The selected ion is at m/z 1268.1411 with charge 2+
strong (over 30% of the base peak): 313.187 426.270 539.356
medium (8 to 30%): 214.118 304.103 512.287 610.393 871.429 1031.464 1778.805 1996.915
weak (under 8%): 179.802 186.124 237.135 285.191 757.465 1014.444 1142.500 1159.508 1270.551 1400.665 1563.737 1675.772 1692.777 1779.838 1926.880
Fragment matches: 512.29: y4; 871.43: y7 +PFD; 1031.46: y8 +C(+57.02); 1159.51: y9 +Q; 1400.67: y11 +LQ; 1563.74: y12 +Y; 1778.81: y14 +SQ; 1996.92: y16 +AF; 214.12: b2 +(+43.01)-GL; 313.19: b3 +V; 426.27: b4 +L; 539.36: b5 +I; 610.39: b6 +A; 757.47: b7 +F; 1014.44: y8-NH3; 1142.50: y9-NH3; 1270.55: y10-NH3; 186.12: a2; 285.19: a3; 237.14: int HV
Proposed peptide: (+43.01)-GLVLIAFSQYLQQC(+57.02)PFDEHVK
Assignment confidence: 0.90
Could also be: -
Modified residues: carbamylation on the N-terminus and carbamidomethylation on C14
Theoretical neutral mass: 2534.2628 Da
Precursor mass error: +1.9 ppm
Explained intensity: 92%
Cleavages seen: 12 of 20
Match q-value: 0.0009
From protein: Albumin (ALB, P02769)
Neutral mass: 2534.268 Da

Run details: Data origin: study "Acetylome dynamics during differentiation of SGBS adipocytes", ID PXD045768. Origin (species): Homo sapiens. Recorded for this sample: strain: SGBS; material: differentiating adipocytes (cells); treatment: adipogenic differentiation; extract: acetyl-lysine immunoaffinity enriched peptides. Digest: trypsin. MS instrument: Q Exactive HF.